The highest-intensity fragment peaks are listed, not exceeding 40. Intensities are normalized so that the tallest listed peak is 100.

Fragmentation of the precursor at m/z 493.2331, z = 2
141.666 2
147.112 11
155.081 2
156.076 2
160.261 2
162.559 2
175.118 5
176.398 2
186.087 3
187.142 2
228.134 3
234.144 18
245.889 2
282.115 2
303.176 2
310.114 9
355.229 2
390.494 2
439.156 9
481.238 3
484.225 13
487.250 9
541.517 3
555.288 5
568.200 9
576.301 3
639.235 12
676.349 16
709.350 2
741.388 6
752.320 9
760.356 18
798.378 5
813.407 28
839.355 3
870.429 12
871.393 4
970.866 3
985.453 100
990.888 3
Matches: {"DGHEEALSK": "very high"}
Modified residues: none
Theoretical neutral mass: 984.4512 Da
Error: +0.4 ppm
Explained intensity: 73%
Source protein: Abnormal spindle-like microcephaly-associated protein (ASPM, Q8IZT6)
Residues: 876-884
Protein's organism: Homo sapiens
Neutral mass: 984.452 Da
Residues the ladder does not order: none
Peak annotations:
m/z 985.453: precursor
m/z 813.407: y7
m/z 234.144: y2
m/z 676.349: y6
m/z 484.225: precursor-H2O++
m/z 870.429: y8
m/z 639.235: b6
m/z 147.112: y1
m/z 568.200: b5
m/z 310.114: b3
m/z 439.156: b4
m/z 752.320: b7
m/z 839.355: b8
m/z 282.115: a3

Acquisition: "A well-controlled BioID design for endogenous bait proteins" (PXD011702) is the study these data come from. Derived from Homo sapiens. Sample conditions: strain: HCT116; material: cells; treatment: doxorubicin and biotin; dose: doxorubicin 1 µM; biotin 50 µM; time: 24 h; medium: McCoy's 5A with dialyzed FBS; extract: streptavidin enrichment of biotinylated proteins. Proteolysis was carried out with trypsin. MS instrument: Q Exactive. Where isotope peaks gave a fragment's charge, it was converted to its singly charged m/z.